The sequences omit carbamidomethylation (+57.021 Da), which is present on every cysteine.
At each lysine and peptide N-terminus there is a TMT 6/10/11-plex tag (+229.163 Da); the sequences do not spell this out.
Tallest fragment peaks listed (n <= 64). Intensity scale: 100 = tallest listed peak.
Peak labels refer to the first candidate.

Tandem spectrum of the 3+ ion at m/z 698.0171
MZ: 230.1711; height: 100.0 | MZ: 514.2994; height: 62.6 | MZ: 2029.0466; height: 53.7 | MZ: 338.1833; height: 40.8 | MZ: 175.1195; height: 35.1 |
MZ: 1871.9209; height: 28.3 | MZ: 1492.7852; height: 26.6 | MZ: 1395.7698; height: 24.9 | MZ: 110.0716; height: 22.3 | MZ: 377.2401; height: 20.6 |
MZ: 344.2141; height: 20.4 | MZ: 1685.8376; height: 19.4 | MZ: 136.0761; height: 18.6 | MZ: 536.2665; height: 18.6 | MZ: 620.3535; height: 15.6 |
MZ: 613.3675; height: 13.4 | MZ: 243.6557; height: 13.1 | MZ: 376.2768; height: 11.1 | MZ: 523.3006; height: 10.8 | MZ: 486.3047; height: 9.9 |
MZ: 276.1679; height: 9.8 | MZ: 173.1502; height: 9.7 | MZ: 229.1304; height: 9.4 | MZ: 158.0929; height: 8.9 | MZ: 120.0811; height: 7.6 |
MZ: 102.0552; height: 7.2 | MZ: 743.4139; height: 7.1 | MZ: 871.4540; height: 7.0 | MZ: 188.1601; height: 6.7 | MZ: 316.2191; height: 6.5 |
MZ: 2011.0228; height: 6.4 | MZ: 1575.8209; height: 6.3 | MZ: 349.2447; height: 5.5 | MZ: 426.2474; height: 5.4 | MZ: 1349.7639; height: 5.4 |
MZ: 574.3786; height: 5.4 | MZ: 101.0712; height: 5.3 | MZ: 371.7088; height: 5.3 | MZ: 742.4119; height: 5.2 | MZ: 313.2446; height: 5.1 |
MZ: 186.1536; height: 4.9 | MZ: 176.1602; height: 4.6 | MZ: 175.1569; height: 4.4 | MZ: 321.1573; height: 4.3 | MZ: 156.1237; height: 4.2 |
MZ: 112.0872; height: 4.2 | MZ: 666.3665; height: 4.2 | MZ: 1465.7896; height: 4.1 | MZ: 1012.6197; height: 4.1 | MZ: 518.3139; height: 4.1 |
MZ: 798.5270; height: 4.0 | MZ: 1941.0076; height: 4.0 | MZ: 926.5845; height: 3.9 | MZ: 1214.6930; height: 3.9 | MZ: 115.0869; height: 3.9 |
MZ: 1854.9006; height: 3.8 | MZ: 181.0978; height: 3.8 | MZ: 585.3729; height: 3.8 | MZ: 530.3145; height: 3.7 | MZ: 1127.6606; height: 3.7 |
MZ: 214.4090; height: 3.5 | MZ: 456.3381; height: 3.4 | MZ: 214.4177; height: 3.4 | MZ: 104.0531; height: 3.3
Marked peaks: {"175.1195": "y(1)", "344.2141": "b(1)", "798.5270": "b(3)", "926.5845": "b(4)", "1127.6606": "b(6)", "1214.6930": "b(7)", "1492.7852": "b(9)", "158.0929": "y(1)-17", "536.2665": "y(4)-64", "1575.8209": "b(10)-64", "316.2191": "a(1)", "101.0712": "Imm-Q", "104.0531": "Imm-M", "112.0872": "Imm-R-17", "120.0811": "Imm-F", "136.0761": "Imm-Y", "230.1711": "intact tag"}
Proposed sequence: NPKQSNSYDM[Oxidation]FMR (medium); else NPKQSNSYDMFM[Oxidation]R (very low)
Protein match: Aspartate--tRNA ligase, cytoplasmic (DARS1, P14868); Residues: 409-421; Protein's organism: Homo sapiens

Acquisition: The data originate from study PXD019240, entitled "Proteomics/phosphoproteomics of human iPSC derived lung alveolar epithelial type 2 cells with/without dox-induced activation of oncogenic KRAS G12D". Species of origin: Homo sapiens. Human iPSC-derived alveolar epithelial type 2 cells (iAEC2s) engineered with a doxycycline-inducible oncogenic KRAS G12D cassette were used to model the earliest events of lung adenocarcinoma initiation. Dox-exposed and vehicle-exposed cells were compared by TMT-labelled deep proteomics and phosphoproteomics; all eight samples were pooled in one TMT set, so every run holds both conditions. The sample: strain: iPSC line with NKX2-1 GFP and SFTPC tdTomato reporters; material: iPSC-derived alveolar epithelial type 2 cells; genotype: doxycycline-inducible KRAS G12D in AAVS1; extract: whole proteome; tmt mix: doxycycline vs vehicle. Proteins were subjected to digestion with trypsin. Measurements were performed with Q Exactive HF-X as the instrument. Fragment m/z values are singly charged equivalents where a charge could be assigned, and as recorded otherwise.